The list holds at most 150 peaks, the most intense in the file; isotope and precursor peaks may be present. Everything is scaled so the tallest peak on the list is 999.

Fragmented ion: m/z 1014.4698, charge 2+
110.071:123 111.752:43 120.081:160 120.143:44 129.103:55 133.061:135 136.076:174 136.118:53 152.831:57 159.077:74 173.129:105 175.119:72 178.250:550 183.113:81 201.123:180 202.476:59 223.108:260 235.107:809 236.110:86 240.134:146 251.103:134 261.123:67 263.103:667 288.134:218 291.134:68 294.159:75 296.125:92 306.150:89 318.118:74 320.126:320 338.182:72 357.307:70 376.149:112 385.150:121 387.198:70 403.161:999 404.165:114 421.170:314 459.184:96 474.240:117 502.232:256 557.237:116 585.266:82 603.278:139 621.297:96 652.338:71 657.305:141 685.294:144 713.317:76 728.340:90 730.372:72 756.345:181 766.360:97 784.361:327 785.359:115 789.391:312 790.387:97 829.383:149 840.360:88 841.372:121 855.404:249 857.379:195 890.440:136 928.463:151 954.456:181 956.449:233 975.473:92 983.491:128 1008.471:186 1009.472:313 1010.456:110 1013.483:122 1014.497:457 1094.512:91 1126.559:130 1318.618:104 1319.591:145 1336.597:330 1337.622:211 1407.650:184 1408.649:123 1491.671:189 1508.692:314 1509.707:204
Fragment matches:
ion	m/z
y1 +N	133.061
y2 +Y	296.125
y6	652.338
y7 +H	789.391
y8 +T	890.440
y13	1336.597
y14 +A	1407.650
y15 +T	1508.692
b2 +DF	263.103
b3 +G	320.126
b4 +T	421.170
b6 +VT	621.297
y13-H2O	1318.618
y13-NH3	1319.591
y15-NH3	1491.671
b4-H2O	403.161
b5-H2O	502.232
b6-H2O	603.278
a2	235.107
internal GT	159.077
internal TV-CO	173.129
internal TV-H2O	183.113
internal TV	201.123
internal SY-CO	223.108
internal SY	251.103
internal HVG	294.159
internal THV	338.182
imm H	110.071
imm F	120.081
imm Y	136.076
a2 iso1	236.110
b4-H2O iso1	404.165
y14 iso1	1408.649
y15 iso1	1509.707
Top candidate: DFGTVTAGSSNTTHVGISYN, probability 99%
Mods: none | Elemental formula: C86H130N24O33 | Monoisotopic mass: 2026.9232 Da | Error: +0.9 ppm | Backbone bonds with an ion: 11 of 19 | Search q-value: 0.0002 | Neutral mass: 2026.925 Da | Peptide ends: one end was not made by the enzyme | Order taken from the database: D1-F2, G8-T12, V15-S18

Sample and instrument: Material from Moorella thermoacetica ATCC 39073 was analysed. Sample details: strain: ATCC 39073. Enzymatic digestion was performed using trypsin. Instrument: Orbitrap Fusion Lumos (fragmentation by HCD).